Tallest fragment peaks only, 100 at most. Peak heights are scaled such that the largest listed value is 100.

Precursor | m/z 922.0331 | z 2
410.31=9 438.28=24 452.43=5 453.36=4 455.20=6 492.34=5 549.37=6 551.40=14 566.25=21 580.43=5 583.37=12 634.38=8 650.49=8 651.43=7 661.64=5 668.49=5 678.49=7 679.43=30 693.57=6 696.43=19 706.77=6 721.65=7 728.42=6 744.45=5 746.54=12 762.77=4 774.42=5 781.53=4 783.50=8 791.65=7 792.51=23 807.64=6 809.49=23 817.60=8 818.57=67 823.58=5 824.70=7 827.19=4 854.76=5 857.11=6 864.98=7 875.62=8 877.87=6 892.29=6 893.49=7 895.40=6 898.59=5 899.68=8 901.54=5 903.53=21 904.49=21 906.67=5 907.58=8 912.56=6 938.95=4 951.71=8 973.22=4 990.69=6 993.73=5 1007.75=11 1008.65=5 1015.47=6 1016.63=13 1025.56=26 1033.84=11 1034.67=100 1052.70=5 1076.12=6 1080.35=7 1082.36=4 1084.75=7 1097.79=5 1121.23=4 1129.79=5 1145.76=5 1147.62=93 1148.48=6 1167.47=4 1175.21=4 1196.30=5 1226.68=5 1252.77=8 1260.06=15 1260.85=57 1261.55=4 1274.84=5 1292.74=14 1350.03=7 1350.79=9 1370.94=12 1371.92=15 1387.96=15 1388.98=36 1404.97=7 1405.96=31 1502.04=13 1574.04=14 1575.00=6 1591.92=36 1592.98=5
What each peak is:
y3 or b5-NH3	438.28
y4	551.40
b6-NH3	566.25
b6	583.37
a7	668.49
b7-H2O	678.49
b7-NH3	679.43
b7	696.43
a8	781.53
b8-NH3	792.51
b8	809.49
y7	818.57
y8-H2O	901.54
b9-NH3	907.58
y9-H2O	1016.63
b10	1025.56
y9	1034.67
y10-H2O	1129.79
y10	1147.62
y10 isotope	1148.48
y11	1260.85
b13-H2O	1274.84
b13	1292.74
y12-NH3	1371.92
y12	1388.98
b14	1405.96
y13	1502.04
b15	1591.92
b15 isotope	1592.98
Top hit: VGNALQLLDTPGILWPK(+8)
Confidence: 99%
Modifications: a heavy SILAC label on K17; Chemical formula: C80[13C]6H139N19[15N]2O23; Precursor error: +1.2 ppm; Explained intensity: 59%; Backbone bonds with an ion: 9 of 16; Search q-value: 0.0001; Protein's organism: Staphylococcus aureus; Stretches of unproven order: V1-A4, D9-T10, P11-I13, P16-K17

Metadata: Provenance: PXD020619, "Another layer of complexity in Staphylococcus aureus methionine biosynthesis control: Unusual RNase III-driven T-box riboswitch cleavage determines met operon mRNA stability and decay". Sample: Staphylococcus aureus subsp. aureus str. Newman. Digestion was done with trypsin. Peptides were fragmented with CID. The fragment scans are low resolution (about ±0.5 m/z).